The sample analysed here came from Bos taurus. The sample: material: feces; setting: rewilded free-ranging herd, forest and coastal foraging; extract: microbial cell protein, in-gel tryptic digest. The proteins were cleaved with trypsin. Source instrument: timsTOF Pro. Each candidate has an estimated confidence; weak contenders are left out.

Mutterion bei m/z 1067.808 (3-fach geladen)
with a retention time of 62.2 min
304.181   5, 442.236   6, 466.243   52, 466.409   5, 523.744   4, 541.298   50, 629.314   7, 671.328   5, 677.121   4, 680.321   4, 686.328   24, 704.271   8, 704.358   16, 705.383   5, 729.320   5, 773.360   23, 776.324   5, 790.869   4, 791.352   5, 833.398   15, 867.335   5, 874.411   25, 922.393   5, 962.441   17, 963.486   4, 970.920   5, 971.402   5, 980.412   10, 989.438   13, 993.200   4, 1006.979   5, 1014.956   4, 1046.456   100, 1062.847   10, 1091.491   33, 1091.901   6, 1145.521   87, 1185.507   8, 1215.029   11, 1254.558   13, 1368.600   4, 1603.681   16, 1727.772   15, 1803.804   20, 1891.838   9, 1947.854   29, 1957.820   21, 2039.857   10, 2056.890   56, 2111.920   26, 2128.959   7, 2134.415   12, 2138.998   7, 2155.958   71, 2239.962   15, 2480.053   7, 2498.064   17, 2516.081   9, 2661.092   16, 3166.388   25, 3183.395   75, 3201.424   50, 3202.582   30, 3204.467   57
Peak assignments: b4 = 442.24; y3 = 466.24; b5 = 541.30; y4 = 629.31; y12++ = 680.32; y5 = 686.33; b6 = 704.36; y13-NH3++ = 729.32; y6 = 773.36; b7 = 833.40; y7 = 874.41; b8 = 962.44; y8 = 989.44; y9 = 1046.46; b9 = 1091.49; y10 = 1145.52; b10 = 1254.56; y14 = 1603.68; b15 = 1727.77; y16 = 1803.80; y18 = 1947.85; b17 = 1957.82; b18-NH3 = 2039.86; b18 = 2056.89; b19 = 2155.96; y20 = 2239.96; y22-H2O = 2480.05; y22 = 2498.06; b23 = 2516.08; y23 = 2661.09; precursor = 3201.42
Possible peptides: {"AIEQVYEEEYGSSLEDDVVGDTSGYYQR": "99%"}
Modified residues: none; Calculated mass: 3200.3946 Da; Species: Bos taurus; Measured neutral mass: 3200.402 Da; Order not shown by the fragments: A1-Q4, G11-S12, S13-L14, Y26-R28